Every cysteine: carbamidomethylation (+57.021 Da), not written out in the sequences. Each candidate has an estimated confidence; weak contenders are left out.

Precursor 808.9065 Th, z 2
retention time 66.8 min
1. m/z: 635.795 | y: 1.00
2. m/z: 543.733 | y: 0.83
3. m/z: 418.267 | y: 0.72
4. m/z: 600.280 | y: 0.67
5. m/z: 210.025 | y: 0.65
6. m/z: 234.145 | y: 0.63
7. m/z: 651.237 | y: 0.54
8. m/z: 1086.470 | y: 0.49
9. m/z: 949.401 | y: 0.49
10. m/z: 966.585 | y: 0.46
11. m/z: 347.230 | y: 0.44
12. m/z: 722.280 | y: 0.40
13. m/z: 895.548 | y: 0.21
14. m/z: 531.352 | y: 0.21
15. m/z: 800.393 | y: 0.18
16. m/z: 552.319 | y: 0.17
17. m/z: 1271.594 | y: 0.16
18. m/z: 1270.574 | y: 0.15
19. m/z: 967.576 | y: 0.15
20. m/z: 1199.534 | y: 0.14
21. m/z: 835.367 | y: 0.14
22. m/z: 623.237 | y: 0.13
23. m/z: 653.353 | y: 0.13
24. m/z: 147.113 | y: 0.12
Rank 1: [Gln->pyro-Glu]-QAESDHAINHLAISK
Assignment confidence: 99%
Molecular formula: C69H109N21O24; Error: +1.9 ppm; Share of listed intensity explained: 88%; Cleavages seen: 11 of 14; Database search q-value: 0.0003; Neutral mass: 1615.798 Da; Stretches of unproven order: Q1-E3, S4-D5
Annotation: y1 147.113 | y2 234.145 | y3 347.230 | y4 418.267 | y5 531.352 | b10++ 543.733 | y10++ 552.319 | b11++ 600.280 | b12++ 635.795 | b6 651.237 | y12++ 653.353 | b7 722.280 | prec-NH3++ 800.393 | b8 835.367 | y8 895.548 | b9 949.401 | y9 966.585 | b10 1086.470 | b11 1199.534 | b12 1270.574

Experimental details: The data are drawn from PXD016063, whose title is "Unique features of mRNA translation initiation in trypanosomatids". The study covers Leishmania tarentolae and Trypanosoma cruzi strain CL Brener. The proteins underwent trypsin digestion. The instrument used was Q Exactive.